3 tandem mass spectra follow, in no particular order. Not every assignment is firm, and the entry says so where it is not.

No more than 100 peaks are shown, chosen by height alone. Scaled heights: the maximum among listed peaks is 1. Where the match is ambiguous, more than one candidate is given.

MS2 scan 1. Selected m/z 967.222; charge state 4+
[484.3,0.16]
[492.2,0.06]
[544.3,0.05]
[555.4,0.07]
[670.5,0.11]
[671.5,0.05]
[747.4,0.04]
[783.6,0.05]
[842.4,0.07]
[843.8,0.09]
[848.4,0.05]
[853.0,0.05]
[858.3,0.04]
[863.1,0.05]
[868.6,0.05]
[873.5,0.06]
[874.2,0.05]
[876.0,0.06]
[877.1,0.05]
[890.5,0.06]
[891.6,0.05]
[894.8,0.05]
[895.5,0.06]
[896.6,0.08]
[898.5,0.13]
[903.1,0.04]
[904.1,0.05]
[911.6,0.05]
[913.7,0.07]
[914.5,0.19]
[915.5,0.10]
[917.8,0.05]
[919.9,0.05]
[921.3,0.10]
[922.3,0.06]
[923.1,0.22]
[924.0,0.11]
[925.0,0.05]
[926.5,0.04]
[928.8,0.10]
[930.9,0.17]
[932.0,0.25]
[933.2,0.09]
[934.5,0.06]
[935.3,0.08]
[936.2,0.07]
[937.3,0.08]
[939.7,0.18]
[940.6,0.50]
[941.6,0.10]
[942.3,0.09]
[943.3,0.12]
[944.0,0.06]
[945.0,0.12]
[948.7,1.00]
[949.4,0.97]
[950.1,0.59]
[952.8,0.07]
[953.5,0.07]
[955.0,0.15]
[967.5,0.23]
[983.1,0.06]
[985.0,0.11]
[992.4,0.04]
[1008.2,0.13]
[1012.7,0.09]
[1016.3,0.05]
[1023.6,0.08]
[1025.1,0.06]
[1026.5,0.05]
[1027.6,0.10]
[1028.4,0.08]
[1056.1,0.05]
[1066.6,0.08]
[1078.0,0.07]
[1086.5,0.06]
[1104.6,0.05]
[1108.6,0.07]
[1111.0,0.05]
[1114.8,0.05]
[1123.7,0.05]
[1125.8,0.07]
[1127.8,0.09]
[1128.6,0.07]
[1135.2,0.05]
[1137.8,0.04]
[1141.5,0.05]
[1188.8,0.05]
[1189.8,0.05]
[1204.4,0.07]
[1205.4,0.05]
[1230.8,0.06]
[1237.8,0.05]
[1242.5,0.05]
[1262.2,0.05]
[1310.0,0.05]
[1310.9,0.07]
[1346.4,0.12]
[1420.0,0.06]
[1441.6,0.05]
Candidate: IISVEEGWPQC(cam)GVGSEISAVM(ox)MELAFDELDAPVLR isolated at M+2
Assignment confidence: 0.60
Not ruled out: IISVEEGWPQC(cam)GVGSEISAVMM(ox)ELAFDELDAPVLR isolated at M+2 (prob. 0.25)
The site of the modification is ambiguous.
Protein: Pyruvate dehydrogenase E1 component subunit beta (CHLRE_16g677026v5, A8JBC6)
Peaks accounted for, taking the likeliest candidate: 484.3: y4, 555.4: y5, 670.5: y6, 783.6: y7, 914.5: b8, 915.5: b8 isotope, 921.3: b17++, 1027.6: y9, 1028.4: y9 isotope

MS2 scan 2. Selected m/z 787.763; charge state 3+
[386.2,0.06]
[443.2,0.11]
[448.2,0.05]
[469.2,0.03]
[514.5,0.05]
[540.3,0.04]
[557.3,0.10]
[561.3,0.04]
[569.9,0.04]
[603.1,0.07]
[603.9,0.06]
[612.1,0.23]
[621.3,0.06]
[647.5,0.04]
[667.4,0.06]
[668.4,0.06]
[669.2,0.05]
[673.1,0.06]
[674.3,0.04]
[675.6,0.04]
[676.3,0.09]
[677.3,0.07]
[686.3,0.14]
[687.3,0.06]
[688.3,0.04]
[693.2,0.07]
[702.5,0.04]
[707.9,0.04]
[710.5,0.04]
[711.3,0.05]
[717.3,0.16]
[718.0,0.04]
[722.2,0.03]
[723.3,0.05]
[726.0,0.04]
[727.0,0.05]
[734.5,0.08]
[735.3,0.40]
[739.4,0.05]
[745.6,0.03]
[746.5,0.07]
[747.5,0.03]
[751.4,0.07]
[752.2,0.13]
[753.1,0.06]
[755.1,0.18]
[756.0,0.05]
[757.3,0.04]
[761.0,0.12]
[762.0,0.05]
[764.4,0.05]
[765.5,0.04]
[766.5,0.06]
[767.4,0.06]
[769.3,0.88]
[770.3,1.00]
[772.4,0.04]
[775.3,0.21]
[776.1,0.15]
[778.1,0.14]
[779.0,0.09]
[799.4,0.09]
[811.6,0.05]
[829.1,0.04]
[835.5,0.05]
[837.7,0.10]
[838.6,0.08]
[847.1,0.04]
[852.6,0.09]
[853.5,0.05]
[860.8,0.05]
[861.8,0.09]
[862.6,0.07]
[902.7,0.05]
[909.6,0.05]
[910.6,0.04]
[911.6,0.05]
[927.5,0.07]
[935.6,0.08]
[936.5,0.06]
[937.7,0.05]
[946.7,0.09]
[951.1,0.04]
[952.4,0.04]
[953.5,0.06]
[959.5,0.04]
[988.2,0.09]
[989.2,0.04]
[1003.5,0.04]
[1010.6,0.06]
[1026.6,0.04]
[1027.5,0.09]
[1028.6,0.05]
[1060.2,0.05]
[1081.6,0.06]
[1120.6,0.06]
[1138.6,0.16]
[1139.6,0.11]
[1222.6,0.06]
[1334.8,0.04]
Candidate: NGALLAQALGTGAPVVQLENGPGGR isolated at M+1
Assignment confidence: 0.98
Not ruled out: n/a
Explained intensity: 27%
Protein: Uncharacterized protein (CHLRE_14g614950v5, A0A2K3CXL0)
Peaks accounted for: 386.2: y4, 443.2: y5, 469.2: b5, 557.3: y6, 612.1: y12++, 676.3: y14++, 686.3: y7, 687.3: y7 isotope, 717.3: b16++ or y15-H2O++, 739.4: b8, 755.1: y16++, 799.4: y8, 835.5: b9-NH3, 852.6: b9, 853.5: b9 isotope, 909.6: b10, 927.5: y9, 946.7: y20++, 988.2: b21++, 1010.6: b11, 1026.6: y10, 1027.5: b22-H2O++, 1120.6: b13-H2O, 1138.6: b13, 1139.6: b13 isotope, 1222.6: y12, 1334.8: b15

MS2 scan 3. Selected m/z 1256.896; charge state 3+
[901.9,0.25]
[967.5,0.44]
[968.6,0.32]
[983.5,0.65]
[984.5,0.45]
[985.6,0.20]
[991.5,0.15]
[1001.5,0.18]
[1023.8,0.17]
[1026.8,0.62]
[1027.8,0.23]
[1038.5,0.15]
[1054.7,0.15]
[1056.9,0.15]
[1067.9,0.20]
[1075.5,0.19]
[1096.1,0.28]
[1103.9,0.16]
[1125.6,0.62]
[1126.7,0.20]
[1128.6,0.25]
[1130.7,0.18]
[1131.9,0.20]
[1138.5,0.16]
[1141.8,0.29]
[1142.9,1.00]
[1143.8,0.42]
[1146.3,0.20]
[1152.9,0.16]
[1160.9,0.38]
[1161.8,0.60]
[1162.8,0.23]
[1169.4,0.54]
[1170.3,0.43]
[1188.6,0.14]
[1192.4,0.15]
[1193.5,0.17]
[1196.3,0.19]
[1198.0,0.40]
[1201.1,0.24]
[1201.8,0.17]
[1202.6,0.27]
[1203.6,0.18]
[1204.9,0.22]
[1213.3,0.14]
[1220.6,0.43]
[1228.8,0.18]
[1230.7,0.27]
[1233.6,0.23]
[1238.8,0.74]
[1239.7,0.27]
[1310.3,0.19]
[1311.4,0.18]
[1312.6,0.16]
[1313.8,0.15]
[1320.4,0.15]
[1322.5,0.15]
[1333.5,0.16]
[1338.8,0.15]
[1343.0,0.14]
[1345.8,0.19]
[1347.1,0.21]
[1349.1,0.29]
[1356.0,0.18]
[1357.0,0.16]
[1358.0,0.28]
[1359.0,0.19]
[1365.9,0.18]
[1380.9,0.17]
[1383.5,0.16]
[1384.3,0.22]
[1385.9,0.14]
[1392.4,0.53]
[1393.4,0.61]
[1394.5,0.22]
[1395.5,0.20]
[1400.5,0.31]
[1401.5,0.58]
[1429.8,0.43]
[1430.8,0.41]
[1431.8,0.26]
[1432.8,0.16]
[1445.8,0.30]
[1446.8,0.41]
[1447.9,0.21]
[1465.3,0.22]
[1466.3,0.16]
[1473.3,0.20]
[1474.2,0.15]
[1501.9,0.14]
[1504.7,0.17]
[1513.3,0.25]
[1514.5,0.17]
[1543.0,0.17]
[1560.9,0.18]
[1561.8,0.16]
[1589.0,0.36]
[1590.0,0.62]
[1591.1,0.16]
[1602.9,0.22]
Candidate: MGMGAMSRPPN(deam)PMAGMSPYPGAMPFFAPGPGGM(ox)AAGPR isolated at M+2
Assignment confidence: 0.15
Not ruled out: MGMGAM(ox)SRPPNPMAGMSPYPGAMPFFAPGPGGMAAGPR isolated at M+3 (prob. 0.10); MGM(ox)GAMSRPPNPMAGMSPYPGAMPFFAPGPGGMAAGPR isolated at M+3 (prob. 0.05)
Peaks accounted for, taking the likeliest candidate: 983.5: y11 or b19++, 1054.7: y12, 1096.1: b22++, 1161.8: b23++, 1169.4: y24++, 1204.9: y25++, 1445.8: y15, 1473.3: y30++

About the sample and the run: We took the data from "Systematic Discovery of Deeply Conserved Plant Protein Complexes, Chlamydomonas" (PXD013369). Taxonomy: Chlamydomonas reinhardtii. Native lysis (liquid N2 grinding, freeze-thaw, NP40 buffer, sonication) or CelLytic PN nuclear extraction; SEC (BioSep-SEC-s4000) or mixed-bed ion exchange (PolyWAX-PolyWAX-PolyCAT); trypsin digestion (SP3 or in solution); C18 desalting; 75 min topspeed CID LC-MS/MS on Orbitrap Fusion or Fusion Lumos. Cleavage enzyme: trypsin. Fragment m/z values are accurate only to about 0.5.